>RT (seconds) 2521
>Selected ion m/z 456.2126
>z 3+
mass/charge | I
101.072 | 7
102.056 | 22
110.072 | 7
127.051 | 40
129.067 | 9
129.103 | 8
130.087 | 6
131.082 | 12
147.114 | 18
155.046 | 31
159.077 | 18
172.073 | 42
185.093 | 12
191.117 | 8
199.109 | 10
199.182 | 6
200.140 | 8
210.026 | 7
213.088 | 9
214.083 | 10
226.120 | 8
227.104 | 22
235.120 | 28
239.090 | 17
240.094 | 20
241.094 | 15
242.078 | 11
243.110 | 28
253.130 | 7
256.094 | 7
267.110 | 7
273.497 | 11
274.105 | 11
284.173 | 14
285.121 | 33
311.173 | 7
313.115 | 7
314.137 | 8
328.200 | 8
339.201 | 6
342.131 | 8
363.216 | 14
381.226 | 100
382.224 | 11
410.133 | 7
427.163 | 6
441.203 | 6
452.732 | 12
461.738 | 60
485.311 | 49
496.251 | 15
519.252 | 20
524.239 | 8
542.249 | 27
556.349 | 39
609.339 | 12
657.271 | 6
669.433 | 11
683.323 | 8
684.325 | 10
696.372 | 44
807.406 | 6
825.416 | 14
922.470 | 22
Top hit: GNSADPESLDPHK, high, 99%
Theoretical neutral mass: 1365.6161 Da
Bonds covered: 10 of 12
Order taken from the database: G1-N2, S3-A4
What each peak is:
y3	381.23
y8²⁺	461.74
y6	696.37
b2	172.07
b2-NH3	155.05
internal PH	235.12
internal PESLD	542.25
imm. E	102.06
y8	922.47
internal PE	227.10
y9²⁺	519.25
y1	147.11
internal SA	159.08
b3-H2O	241.09
y4	496.25
y2	284.17
y3-H2O	363.22
y7	825.42
internal DP-CO	185.09
y5	609.34
y8-H2O²⁺	452.73
internal SA-CO	131.08
b3-NH3	242.08
internal SAD	274.11
internal PE-CO	199.11
internal DP	213.09
y1-H2O	129.10
y3²⁺	191.12
internal PES	314.14
internal DPE	342.13
imm. H	110.07
b4-NH3	313.12
internal SAD-H2O	256.09
y1-NH3	130.09
b5-H2O	427.16
y7-H2O	807.41

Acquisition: Protease used: trypsin. Measurements were performed with Q Exactive as the instrument.